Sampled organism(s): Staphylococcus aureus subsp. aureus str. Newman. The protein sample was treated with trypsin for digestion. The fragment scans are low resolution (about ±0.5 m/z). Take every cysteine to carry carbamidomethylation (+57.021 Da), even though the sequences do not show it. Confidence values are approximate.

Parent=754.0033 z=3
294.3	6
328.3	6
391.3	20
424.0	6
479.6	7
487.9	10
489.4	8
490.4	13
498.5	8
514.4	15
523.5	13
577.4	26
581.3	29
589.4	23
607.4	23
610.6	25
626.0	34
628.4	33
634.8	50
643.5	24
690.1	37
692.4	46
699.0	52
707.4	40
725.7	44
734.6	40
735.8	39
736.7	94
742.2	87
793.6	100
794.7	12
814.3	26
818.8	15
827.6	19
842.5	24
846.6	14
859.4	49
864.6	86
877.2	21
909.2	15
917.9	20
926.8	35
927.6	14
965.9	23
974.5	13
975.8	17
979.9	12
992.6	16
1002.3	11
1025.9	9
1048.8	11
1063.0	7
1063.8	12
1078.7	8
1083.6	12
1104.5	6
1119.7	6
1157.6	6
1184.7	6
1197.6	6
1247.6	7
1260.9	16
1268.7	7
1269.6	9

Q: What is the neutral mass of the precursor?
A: The calculation (m/z − 1.00728) × 3 returns 2258.988 Da.

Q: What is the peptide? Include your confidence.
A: KDESFTSNSSNAQATDSVSER, 99%

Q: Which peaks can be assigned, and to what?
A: y3 = 391.3 | y4 = 490.4 | y10-H2O++ = 523.5 | y5 = 577.4 | y11++ or b5-H2O = 589.4 | b5 = 607.4 | b12-H2O++ = 626.0 | b12++ = 634.8 | b13-H2O++ = 690.1 | y6 = 692.4 | b13++ = 699.0 | b14++ = 734.6 | y7 = 793.6 | y7 isotope = 794.7 | y16++ = 827.6 | b16++ = 842.5 | y8 = 864.6 | b17-H2O++ = 877.2 | y9-H2O = 974.5 | y9 = 992.6 | b10 = 1083.6 | b11 = 1197.6 | y12-NH3 = 1247.6 | b12 = 1268.7